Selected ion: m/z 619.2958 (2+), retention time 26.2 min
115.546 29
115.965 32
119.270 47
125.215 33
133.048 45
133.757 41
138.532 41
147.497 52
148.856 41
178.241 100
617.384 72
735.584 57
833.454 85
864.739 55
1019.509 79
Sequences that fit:
  MSGESESNLRK | 0.90
Elemental formula: C48H84N16O20S | Calculated mass: 1236.5769 Da | Precursor mass error: +0.2 ppm | Intensity explained: 29% | Backbone bonds with an ion: 3 of 10 | Neutral mass: 1236.577 Da | Residues whose order the peaks leave open: M1-S2, G3-E4, S5-E6, S7-K11
Matched peaks:
617.384 y5
833.454 y7
1019.509 y9

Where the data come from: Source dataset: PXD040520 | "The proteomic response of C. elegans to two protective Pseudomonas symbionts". This sample is of Caenorhabditis elegans origin. Digestion was done with trypsin. Instrument: Orbitrap Fusion Lumos (fragmentation by HCD).